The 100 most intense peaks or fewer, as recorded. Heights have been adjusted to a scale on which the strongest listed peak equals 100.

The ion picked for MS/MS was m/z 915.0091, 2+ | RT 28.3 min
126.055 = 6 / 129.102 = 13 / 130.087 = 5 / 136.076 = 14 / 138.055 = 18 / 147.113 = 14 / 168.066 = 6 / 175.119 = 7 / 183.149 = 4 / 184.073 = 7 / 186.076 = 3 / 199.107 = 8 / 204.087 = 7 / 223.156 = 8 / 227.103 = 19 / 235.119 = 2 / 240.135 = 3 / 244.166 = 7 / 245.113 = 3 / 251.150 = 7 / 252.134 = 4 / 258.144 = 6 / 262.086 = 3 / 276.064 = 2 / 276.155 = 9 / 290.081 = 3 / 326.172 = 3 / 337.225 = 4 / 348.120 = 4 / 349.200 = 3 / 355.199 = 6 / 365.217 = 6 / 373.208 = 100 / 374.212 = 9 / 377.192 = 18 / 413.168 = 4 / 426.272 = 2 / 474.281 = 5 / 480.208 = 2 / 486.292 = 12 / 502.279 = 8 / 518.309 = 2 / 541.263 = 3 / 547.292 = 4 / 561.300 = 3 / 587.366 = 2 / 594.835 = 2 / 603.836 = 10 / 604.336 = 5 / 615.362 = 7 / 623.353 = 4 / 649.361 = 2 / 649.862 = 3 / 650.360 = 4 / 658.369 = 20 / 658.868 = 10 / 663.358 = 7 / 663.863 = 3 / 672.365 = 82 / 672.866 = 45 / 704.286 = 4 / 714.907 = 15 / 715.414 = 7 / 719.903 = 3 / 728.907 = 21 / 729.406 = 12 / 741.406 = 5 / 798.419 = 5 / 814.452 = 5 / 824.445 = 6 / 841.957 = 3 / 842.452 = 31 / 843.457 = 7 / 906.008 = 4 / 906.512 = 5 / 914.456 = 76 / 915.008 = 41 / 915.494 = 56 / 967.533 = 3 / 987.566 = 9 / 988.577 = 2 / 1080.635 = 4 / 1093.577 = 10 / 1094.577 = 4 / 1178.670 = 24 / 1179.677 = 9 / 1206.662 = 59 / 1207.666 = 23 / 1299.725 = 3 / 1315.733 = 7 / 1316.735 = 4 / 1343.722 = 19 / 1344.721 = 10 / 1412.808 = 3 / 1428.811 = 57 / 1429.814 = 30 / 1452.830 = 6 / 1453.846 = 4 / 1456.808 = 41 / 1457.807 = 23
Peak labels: 129.102 y1-H2O | 130.087 y1-NH3 | 136.076 immonium Y | 147.113 y1 | 199.107 internal-TP | 223.156 internal-IH-CO | 227.103 internal-PE | 251.150 internal-IH | 252.134 internal-PPG | 258.144 y2-H2O | 276.155 y2 | 349.200 a3 | 355.199 y3-H2O | 365.217 internal-PPVA | 373.208 y3 | 374.212 y3+i | 377.192 b3 | 486.292 y4 | 502.279 internal-PPGIH | 518.309 internal-PGIHI | 547.292 b11²⁺ | 594.835 b12-H2O²⁺ | 603.836 b12²⁺ | 604.336 b12²⁺+i | 615.362 internal-PPGIHI | 623.353 y5 | 663.358 b13-H2O²⁺ | 663.863 b13-H2O²⁺+i | 672.365 b13²⁺ | 672.866 b13²⁺+i | 719.903 b14-H2O²⁺ | 728.907 b14²⁺ | 729.406 b14²⁺+i | 741.406 b7 | 814.452 a8 | 824.445 b8-H2O | 841.957 b16²⁺ | 842.452 b8 | 843.457 b8+i | 906.008 parent-H2O²⁺ | 906.512 parent-H2O²⁺+i | 915.008 parent²⁺ | 987.566 y9 | 988.577 y9+i | 1093.577 b11 | 1094.577 b11+i | 1178.670 a12 | 1179.677 a12+i | 1206.662 b12 | 1207.666 b12+i | 1315.733 a13 | 1316.735 a13+i | 1343.722 b13 | 1344.721 b13+i | 1428.811 a14 | 1429.814 a14+i | 1452.830 y14 | 1453.846 y14+i | 1456.808 b14 | 1457.807 b14+i
What it could be:
- GYRPPVATPPGIHIPEK, 99%
Modified residues: none
Formula: C85H133N23O22
Calculated monoisotopic mass: 1827.9996 Da
Precursor mass error: +2.2 ppm
Cleavages seen: 9 of 16
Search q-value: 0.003
Measured neutral mass: 1828.004 Da

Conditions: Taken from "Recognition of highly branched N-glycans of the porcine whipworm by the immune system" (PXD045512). The sample comes from Trichuris suis. The study characterises N-glycans of the porcine whipworm Trichuris suis and tests their recognition by lectins, C-reactive protein and infected pig sera using a natural glycan microarray. The deposited LC-MS/MS run is a proteomic identification of a selected SDS-PAGE gel band from worm material. SDS-PAGE band excised, reduced, alkylated, in-gel trypsin digestion; nano-LC on Acclaim PepMap C18 (25 cm) with acetonitrile/formic acid gradient; Q Exactive HF Orbitrap, positive mode, top-10 HCD data-dependent acquisition. For digestion, trypsin was used.